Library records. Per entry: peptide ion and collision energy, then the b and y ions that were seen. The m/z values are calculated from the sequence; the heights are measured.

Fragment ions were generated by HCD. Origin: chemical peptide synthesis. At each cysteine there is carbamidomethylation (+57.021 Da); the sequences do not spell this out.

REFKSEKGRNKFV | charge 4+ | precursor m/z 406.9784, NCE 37
(118.086,220)(y1) (265.155,130)(y2) (281.161,28)(b4(2+)) (286.151,999)(b2)
(324.677,126)(b5(2+)) (360.711,12)(y6(2+)) (389.198,41)(b6(2+)) (393.250,15)(y3)
(411.555,49)(b10(3+)) (424.759,86)(y7(2+)) (433.219,571)(b3) (453.246,91)(b7(2+))
(454.253,209)(b11(3+)) (489.280,40)(y8(2+)) (503.276,71)(b12(3+)) (532.796,94)(y9(2+))
(559.807,26)(b9(2+)) (561.314,399)(b4) (616.828,96)(b10(2+)) (648.346,29)(b5)
(680.876,120)(b11(2+)) (720.415,149)(y6) (777.389,70)(b6) (848.510,88)(y7)
(1064.585,14)(y9)

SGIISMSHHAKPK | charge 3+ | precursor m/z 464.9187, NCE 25
(145.061,44)(b2) (147.113,24)(y1) (244.166,82)(y2) (258.145,170)(b3)
(290.682,8)(y5(2+)) (359.211,11)(y6(2+)) (371.229,19)(b4) (372.261,9)(y3)
(402.727,32)(y7(2+)) (468.248,68)(y8(2+)) (511.764,598)(y9(2+)) (568.306,999)(y10(2+))
(624.848,112)(y11(2+)) (653.358,92)(y12(2+)) (804.448,13)(y7) (1022.520,9)(y9)

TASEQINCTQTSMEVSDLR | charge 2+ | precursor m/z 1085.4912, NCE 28
(173.092,107)(b2) (175.119,182)(y1) (260.124,49)(b3) (288.203,653)(y2)
(389.167,122)(b4) (403.230,169)(y3) (490.262,999)(y4) (517.225,484)(b5)
(589.330,503)(y5) (630.309,545)(b6) (718.373,582)(y6) (744.352,219)(b7)
(827.382,38)(y14(2+)) (849.413,344)(y7) (891.411,176)(y15(2+)) (904.383,158)(b8)
(936.445,656)(y8) (955.933,37)(y16(2+)) (999.449,170)(y17(2+)) (1005.431,90)(b9)
(1037.493,934)(y9) (1133.489,100)(b10) (1165.552,523)(y10) (1234.537,95)(b11)
(1266.599,584)(y11) (1426.630,526)(y12) (1540.673,999)(y13) (1581.652,35)(b14)
(1653.757,224)(y14) (1680.720,31)(b15)

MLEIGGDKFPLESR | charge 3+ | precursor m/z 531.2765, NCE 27
(175.119,15)(y1) (245.132,261)(b2) (262.151,65)(y2) (301.169,124)(y5(2+))
(374.174,198)(b3) (374.703,24)(y6(2+)) (391.194,43)(y3) (422.715,3)(b8(2+))
(438.751,21)(y7(2+)) (487.258,32)(b4) (496.250,13)(b9(2+)) (496.264,13)(y8(2+))
(504.278,39)(y4) (524.775,49)(y9(2+)) (544.280,17)(b5) (544.776,5)(b10(2+))
(553.285,522)(y10(2+)) (601.330,346)(y5) (609.828,496)(y11(2+)) (665.839,143)(b12(2+))
(674.349,999)(y12(2+)) (716.328,14)(b7) (730.891,418)(y13(2+)) (748.399,98)(y6)
(844.423,36)(b8) (876.494,21)(y7) (991.492,33)(b9) (1048.542,6)(y9)
(1105.564,21)(y10)

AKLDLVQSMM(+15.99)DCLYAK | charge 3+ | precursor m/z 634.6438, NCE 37
(147.113,999)(y1) (200.139,482)(b2) (218.150,589)(y2) (313.223,102)(b3)
(381.213,583)(y3) (428.250,372)(b4) (494.297,238)(y4) (524.219,102)(y8(2+))
(541.334,604)(b5) (640.403,435)(b6) (654.328,341)(y5) (769.355,470)(y6)
(855.493,140)(b8) (878.409,102)(b15(2+)) (916.390,365)(y7) (1134.463,172)(y9)

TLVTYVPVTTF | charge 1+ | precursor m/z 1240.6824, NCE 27
(166.086,4)(y1) (215.139,49)(b2) (267.134,14)(y2) (314.207,65)(b3)
(368.182,101)(y3) (415.255,70)(b4) (467.250,8)(y4) (564.303,999)(y5)
(578.318,273)(b5) (663.371,120)(y6) (677.387,199)(b6) (774.440,27)(b7)
(826.435,6)(y7) (873.508,13)(b8) (927.482,5)(y8) (974.556,10)(b9)
(1075.603,5)(b10)

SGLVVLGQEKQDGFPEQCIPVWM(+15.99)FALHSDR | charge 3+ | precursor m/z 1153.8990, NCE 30
(175.119,167)(y1) (258.145,510)(b3) (357.213,601)(b4) (377.178,211)(y3)
(456.282,446)(b5) (514.237,256)(y4) (569.366,185)(b6) (589.774,130)(y9(2+))
(626.387,47)(b7) (627.321,110)(y5) (656.349,82)(b13(2+)) (687.835,630)(y11(2+))
(698.358,166)(y6) (744.377,68)(y12(2+)) (824.392,49)(y13(2+)) (845.426,160)(y7)
(883.488,58)(b9) (906.960,52)(b17(2+)) (986.975,93)(b18(2+)) (992.462,165)(y8)
(1001.469,197)(y16(2+)) (1103.514,83)(y18(2+)) (1139.642,74)(b11) (1178.541,168)(y9)
(1254.669,103)(b12) (1277.609,67)(y10) (1289.104,52)(y21(2+)) (1311.690,466)(b13)
(1374.662,999)(y11) (1446.166,96)(y24(2+)) (1458.759,406)(b14) (1487.746,62)(y12)

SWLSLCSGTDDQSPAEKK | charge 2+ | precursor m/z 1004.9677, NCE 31
(147.113,22)(y1) (274.119,999)(b2) (275.208,147)(y2) (387.203,279)(b3)
(404.250,50)(y3) (474.235,223)(b4) (475.287,16)(y4) (572.340,465)(y5)
(587.319,41)(b5) (631.797,13)(y12(2+)) (659.372,209)(y6) (711.812,130)(y13(2+))
(747.349,19)(b6) (768.354,120)(y14(2+)) (787.431,209)(y7) (811.870,361)(y15(2+))
(868.412,312)(y16(2+)) (902.458,204)(y8) (961.452,23)(y17(2+)) (1017.485,112)(y9)
(1107.478,18)(b10) (1118.532,110)(y10) (1175.554,305)(y11) (1222.505,20)(b11)
(1262.586,432)(y12) (1422.617,448)(y13) (1535.701,107)(y14) (1605.685,15)(b15)
(1622.733,139)(y15)